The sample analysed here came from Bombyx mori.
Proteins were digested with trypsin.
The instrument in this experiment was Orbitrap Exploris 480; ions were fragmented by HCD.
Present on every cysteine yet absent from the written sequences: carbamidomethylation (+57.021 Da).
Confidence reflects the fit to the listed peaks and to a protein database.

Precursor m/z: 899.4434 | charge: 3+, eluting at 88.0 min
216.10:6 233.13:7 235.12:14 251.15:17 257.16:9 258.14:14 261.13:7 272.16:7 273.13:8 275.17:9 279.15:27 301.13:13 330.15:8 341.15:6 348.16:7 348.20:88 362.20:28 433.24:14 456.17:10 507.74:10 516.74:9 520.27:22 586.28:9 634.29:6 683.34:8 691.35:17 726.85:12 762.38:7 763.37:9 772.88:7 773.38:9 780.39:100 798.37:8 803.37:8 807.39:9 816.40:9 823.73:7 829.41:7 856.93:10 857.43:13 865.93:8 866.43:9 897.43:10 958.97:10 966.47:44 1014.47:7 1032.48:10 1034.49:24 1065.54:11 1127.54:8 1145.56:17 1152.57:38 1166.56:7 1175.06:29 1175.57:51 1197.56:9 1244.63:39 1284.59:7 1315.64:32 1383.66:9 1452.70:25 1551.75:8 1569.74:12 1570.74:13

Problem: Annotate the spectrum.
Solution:
- y2, 275.17
- y3, 362.20
- y4, 433.24
- y5, 520.27
- y6, 683.34
- y7, 780.39
- y8, 966.47
- y9, 1065.54
- y10, 1152.57
- y11, 1315.64
- y12, 1452.70
- y12^2+, 726.85
- y13, 1551.75
- y20^2+, 1175.06
- b3, 348.20
- b7, 803.37
- b9, 1032.48
- b9^2+, 516.74
- b10, 1145.56
- b11, 1244.63
- b12^2+, 691.35
- b13^2+, 772.88
- b14^2+, 816.40
- b15^2+, 865.93
- b16^2+, 958.97
- y2-H2O, 257.16
- y2-NH3, 258.14
- y7-H2O, 762.38
- y7-NH3, 763.37
- y20-NH3^2+, 1166.56
- b9-H2O, 1014.47
- b9-H2O^2+, 507.74
- b10-H2O, 1127.54
- b14-H2O^2+, 807.39
- b15-H2O^2+, 856.93
- int(SQ), 216.10
- int(HP), 235.12
- int(LH), 251.15
- int(HY-CO), 273.13
- int(HY), 301.13
- int(PYS-H2O), 330.15
- int(PDQ), 341.15
- int(PYS), 348.16
- int(PDQD), 456.17
- int(PYSASQ), 634.29
- b13^2+ isotope, 773.38
- b15-H2O^2+ isotope, 857.43
- b15^2+ isotope, 866.43
- y20^2+ isotope, 1175.57

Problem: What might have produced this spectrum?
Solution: PLHPDQDQTLVHYSVWPYSASQK
Certainty: secure, 99%

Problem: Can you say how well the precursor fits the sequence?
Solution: Since the calculated m/z is 899.4416, the error works out to +2.0 ppm.

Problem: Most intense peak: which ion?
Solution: The peak at m/z 780.39 belongs to y7, i.e. the last 7 residues (PYSASQK), charge 1+.